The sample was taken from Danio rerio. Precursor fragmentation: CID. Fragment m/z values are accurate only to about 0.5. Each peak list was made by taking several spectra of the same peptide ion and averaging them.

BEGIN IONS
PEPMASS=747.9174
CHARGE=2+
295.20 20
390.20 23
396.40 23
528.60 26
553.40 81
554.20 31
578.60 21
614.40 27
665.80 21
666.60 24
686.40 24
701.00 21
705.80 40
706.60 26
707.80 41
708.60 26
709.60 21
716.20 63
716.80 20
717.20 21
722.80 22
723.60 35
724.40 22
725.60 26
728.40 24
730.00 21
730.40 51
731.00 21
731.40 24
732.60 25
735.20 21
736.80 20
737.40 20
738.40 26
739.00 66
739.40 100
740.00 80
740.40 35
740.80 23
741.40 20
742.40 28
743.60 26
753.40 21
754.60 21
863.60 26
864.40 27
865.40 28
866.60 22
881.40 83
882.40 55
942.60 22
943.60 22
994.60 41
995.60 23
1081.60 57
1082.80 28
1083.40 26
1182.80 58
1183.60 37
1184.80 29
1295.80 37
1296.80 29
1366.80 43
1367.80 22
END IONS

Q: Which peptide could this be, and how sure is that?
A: KAITSLQSLYNTR (prob. 0.99)

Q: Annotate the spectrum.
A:
- 390.20: y3
- 553.40: y4
- 753.40: y6
- 881.40: y7
- 994.60: y8
- 1081.60: y9
- 1182.80: y10
- 1295.80: y11
- 1366.80: y12
- 614.40: b6
- 742.40: b7
- 942.60: b9
- 295.20: b3-H2O
- 396.40: b4-H2O
- 739.40: precursor-H2O²⁺
- 882.40: y7 iso1
- 995.60: y8 iso1
- 1296.80: y11 iso1
- 1367.80: y12 iso1

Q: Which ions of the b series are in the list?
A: b6, b7 and b9.